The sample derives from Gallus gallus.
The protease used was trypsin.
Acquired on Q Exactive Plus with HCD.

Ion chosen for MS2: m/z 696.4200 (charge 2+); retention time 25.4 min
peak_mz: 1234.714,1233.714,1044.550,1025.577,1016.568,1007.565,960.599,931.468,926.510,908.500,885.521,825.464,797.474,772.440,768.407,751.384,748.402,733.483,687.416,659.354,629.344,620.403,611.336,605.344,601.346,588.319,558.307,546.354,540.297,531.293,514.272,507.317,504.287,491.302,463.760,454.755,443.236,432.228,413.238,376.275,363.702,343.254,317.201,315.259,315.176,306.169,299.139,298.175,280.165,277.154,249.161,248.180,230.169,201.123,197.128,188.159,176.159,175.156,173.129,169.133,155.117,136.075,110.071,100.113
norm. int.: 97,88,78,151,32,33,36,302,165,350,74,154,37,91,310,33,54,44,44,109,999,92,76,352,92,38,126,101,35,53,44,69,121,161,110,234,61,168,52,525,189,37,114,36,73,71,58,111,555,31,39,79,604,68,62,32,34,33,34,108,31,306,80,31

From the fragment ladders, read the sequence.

The neutral mass calculated from the precursor m/z 696.4200 and charge 2+ is 1390.825 Da.

y ions: C-terminus first, starting mass water plus a proton (19.018):
y1 376.275: +357.257 = K(+229.16)
y2 507.317: +131.042 = M
y3 620.403: +113.086 = L/I
y4 733.483: +113.080 = L/I
y6 960.599: +227.116 = a gap that may be L/I + N, or Q + V (this step gives no order)
Last y ion to MH+: 431.23 = a gap that may be A + M, or D + S, after taking off the terminal +229.16 (this step gives no order)

b-ion series, N-terminus onward, starting at 1.007 (a proton):
b1 317.201: +316.194 = S with the terminal +229.16
b2 432.228: +115.027 = D
b3 531.293: +99.065 = V
b4 659.354: +128.061 = Q
b5 772.440: +113.086 = L/I
b6 885.521: +113.081 = L/I
b7 1016.568: +131.047 = M
Taking water and the last b ion from MH+ leaves 357.25 = K(+229.16)

With a calculated mass of 1390.826 Da, [+229.1629]-SDVQILMK[+229.1629] is the matched peptide. The masses do not tell L from I, so that choice is not read from the ladders.

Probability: 0.99
Peak annotations:
mz,ion
376.28,y(1)+
507.32,y(2)+
620.40,y(3)+
733.48,y(4)+
960.60,y(6)+
317.20,b(1)+
432.23,b(2)+
531.29,b(3)+
659.35,b(4)+
772.44,b(5)+
885.52,b(6)+
1016.57,b(7)+
687.42,precursor-H2O++
230.17,tag ion